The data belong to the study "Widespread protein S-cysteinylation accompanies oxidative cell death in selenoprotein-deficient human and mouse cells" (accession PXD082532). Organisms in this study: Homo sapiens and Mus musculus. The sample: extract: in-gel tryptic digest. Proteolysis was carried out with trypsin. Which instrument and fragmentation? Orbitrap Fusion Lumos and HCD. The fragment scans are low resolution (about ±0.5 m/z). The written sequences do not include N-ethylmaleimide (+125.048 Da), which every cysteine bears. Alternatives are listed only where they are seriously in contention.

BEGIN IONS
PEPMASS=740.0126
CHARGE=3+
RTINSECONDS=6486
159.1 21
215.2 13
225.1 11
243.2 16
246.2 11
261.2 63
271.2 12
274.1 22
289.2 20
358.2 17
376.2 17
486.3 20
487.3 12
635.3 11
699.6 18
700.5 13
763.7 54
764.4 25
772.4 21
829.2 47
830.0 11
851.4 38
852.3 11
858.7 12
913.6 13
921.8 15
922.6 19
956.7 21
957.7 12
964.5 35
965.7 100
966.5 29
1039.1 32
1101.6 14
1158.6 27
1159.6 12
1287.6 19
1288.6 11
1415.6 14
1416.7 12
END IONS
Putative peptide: [Acetyl]-VFSWLQQEGHLSEEEMAR (prob. 70%)
What each peak is: 965.7 = y16^2, 261.2 = a2, 829.2 = y14^2, 851.4 = y7, 964.5 = y8, 1039.1 = y17^2, 1158.6 = y10, 764.4 = y6, 956.7 = y16-18^2, 772.4 = y13^2, 159.1 = imm(W), 289.2 = b2, 1287.6 = y11, 358.2 = b3-18, 376.2 = b3, 921.8 = y15^2 or b15^2, 1415.6 = y12, 1101.6 = y9, 1416.7 = y12 isotope, 271.2 = b2-18, 1159.6 = y10 isotope, 246.2 = y2, 635.3 = y5, 852.3 = y7 isotope, 1288.6 = y11 isotope